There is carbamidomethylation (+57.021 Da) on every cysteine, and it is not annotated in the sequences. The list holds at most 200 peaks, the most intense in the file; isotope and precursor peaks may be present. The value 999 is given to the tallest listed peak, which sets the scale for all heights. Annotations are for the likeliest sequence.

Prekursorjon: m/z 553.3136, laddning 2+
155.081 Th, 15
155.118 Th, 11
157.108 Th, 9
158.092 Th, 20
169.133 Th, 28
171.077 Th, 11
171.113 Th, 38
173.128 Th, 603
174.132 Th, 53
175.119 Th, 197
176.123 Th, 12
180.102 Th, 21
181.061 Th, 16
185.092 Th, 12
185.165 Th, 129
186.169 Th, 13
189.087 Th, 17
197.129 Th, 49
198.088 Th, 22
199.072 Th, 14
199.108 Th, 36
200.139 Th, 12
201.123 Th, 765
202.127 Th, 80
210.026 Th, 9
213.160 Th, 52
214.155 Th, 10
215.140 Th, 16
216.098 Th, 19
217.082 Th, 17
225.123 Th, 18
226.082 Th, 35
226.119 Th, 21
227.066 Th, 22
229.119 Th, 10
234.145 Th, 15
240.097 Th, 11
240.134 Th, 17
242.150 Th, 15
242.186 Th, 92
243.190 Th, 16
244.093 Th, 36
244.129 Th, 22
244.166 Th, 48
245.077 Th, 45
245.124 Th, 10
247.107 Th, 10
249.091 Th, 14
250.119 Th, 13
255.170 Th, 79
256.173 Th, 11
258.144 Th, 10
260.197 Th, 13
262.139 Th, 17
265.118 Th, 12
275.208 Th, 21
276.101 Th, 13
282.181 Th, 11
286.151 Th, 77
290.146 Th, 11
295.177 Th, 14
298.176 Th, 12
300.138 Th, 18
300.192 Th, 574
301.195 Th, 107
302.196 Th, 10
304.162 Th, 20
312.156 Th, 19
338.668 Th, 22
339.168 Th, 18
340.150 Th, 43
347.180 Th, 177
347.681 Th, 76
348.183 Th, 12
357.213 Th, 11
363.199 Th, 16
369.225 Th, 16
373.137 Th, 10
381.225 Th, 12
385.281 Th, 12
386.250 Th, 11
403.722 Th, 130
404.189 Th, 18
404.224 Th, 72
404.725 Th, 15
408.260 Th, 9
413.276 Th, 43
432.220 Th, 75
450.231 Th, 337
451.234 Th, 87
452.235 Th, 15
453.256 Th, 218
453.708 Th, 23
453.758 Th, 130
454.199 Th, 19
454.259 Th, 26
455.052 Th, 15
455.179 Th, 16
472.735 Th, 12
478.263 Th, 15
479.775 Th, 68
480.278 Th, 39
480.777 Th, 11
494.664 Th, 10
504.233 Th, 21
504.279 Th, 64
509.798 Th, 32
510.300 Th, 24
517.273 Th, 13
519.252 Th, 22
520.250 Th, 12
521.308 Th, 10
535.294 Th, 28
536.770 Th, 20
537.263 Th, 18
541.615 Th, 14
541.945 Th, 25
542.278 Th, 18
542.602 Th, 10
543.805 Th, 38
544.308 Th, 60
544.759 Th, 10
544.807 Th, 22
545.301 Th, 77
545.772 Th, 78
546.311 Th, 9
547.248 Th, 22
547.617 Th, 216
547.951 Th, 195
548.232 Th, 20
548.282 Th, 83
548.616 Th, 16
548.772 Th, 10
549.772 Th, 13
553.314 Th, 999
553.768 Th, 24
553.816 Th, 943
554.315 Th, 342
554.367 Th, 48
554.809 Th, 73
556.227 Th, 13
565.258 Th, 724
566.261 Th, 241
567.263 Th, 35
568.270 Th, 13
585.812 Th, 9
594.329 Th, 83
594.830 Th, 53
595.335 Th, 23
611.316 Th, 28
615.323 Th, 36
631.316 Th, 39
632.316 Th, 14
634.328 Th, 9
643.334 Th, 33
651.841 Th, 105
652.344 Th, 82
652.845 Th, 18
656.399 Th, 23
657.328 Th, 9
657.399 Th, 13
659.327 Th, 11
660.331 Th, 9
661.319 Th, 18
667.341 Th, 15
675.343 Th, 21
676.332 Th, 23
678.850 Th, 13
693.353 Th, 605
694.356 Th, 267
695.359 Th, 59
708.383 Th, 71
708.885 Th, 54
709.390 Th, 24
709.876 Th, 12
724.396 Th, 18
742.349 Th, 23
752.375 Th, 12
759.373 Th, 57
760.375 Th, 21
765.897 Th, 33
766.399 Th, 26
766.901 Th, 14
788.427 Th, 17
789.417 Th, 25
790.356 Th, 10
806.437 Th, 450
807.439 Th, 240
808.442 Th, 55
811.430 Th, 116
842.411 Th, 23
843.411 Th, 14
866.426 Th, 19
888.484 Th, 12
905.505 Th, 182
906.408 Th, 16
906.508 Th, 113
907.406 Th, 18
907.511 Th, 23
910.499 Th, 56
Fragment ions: 175.12 (y1); 363.20 (y3); 450.23 (y4); 565.26 (y5); 693.35 (y6); 347.18 (y6^2); 806.44 (y7); 403.72 (y7^2); 905.51 (y8); 453.26 (y8^2); 509.80 (y9^2); 201.12 (b2); 300.19 (b3); 413.28 (b4); 656.40 (b6); 157.11 (y1-H2O); 158.09 (y1-NH3); 245.12 (y2-NH3); 432.22 (y4-H2O); 547.25 (y5-H2O); 548.23 (y5-NH3); 675.34 (y6-H2O); 676.33 (y6-NH3); 338.67 (y6-NH3^2); 788.43 (y7-H2O); 789.42 (y7-NH3); 888.48 (y8-NH3); 282.18 (b3-H2O); 173.13 (a2); 385.28 (a4); 544.31 (precursor-H2O^2); 553.31 (precursor^2); 171.08 (int(ST-H2O)); 185.17 (int(LV-CO)); 189.09 (int(ST)); 213.16 (int(LV)); 242.19 (int(IK)); 244.13 (int(KN(deam))); 357.21 (int(IKN(deam))); 174.13 (a2 iso1); 176.12 (y1 iso1); 186.17 (int(LV-CO) iso1); 202.13 (b2 iso1); 243.19 (int(IK) iso1); 301.20 (b3 iso1); 302.20 (b3 iso2); 339.17 (y6-NH3^2 iso1); 347.68 (y6^2 iso1); 348.18 (y6^2 iso2); 404.22 (y7^2 iso1); 404.73 (y7^2 iso2); 451.23 (y4 iso1); 452.24 (y4 iso2); 453.76 (y8^2 iso1); 454.26 (y8^2 iso2); 510.30 (y9^2 iso1); 544.81 (precursor-H2O^2 iso1); 553.82 (precursor^2 iso1); 554.32 (precursor^2 iso2); 566.26 (y5 iso1); 567.26 (y5 iso2); 568.27 (y5 iso3); 657.40 (b6 iso1); 694.36 (y6 iso1); 695.36 (y6 iso2); 807.44 (y7 iso1); 808.44 (y7 iso2); 906.51 (y8 iso1); 907.51 (y8 iso2)
What it could be:
#1 SLVIKN(deam)STSR (99%)
Modifications: deamidation on N6
Chemical formula: C46H84N14O17
Calculated monoisotopic mass: 1104.6139 Da
Matched intensity: 72%
Bond coverage: 8 of 9
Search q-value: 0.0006
From protein: Nibrin (NBN, O60934)
Taxon: Homo sapiens
Precursor neutral mass: 1104.613 Da

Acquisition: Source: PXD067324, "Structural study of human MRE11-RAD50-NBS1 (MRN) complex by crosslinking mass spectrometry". Taxonomy: Homo sapiens. The sample: material: purified recombinant MRN complex with ATM and DNA; strain: Expi293F (expression host); treatment: BS3 crosslinking with 80 bp dsDNA, ATP and ATM; extract: in-gel trypsin digest. Digest: trypsin. Mass spectrometer used: Orbitrap Exploris 480. Processing: isotope clusters collapsed and converted to charge 1; other peaks left as measured.